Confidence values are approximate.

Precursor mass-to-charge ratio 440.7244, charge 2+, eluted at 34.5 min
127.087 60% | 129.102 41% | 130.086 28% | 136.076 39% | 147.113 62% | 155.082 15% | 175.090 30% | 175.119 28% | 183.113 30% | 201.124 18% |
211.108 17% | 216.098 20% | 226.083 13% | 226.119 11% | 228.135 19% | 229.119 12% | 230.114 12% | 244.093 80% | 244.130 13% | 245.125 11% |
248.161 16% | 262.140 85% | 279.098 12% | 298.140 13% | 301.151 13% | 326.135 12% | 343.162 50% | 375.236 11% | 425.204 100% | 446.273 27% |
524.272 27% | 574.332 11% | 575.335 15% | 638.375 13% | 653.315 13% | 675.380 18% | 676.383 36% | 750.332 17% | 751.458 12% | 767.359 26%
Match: INEVYDK, probability 99%
PTMs: none | Error: +0.5 ppm | Matched intensity: 64% | Bonds covered: 6 of 6 | From protein: Putative endoribonuclease L-PSP (HMPREF0397_1224, D5RDD9) | Taxon: Fusobacterium nucleatum | Neutral mass: 879.434 Da | Order not fixed by the main ion series: none
Annotation:
425.204	y3
262.140	y2
244.093	internal NE
147.113	y1
343.162	internal NEV
129.102	y1-H2O
136.076	imm. Y
130.086	y1-NH3
524.272	y4
767.359	y6
216.098	internal NE-CO
228.135	b2
201.124	internal EV-CO
211.108	b2-NH3
750.332	y6-NH3
244.130	y2-H2O
653.315	y5
226.083	internal NE-H2O
279.098	internal YD
229.119	internal EV
Likely also present: AMTQAISR, charge 2, m/z 439.23; its peaks: y1 175.119, y3 375.236, y4 446.273, y5 574.332, y6 675.380

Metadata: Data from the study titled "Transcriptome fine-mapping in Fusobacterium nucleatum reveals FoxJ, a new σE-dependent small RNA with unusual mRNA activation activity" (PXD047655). organism=Fusobacterium nucleatum subsp. nucleatum ATCC 23726. Sample details: strain: ATCC 23726; material: cells; genome: NZ_CP028109.1. Digest: trypsin. Instrument used: Orbitrap Fusion. Fragmentation used: HCD.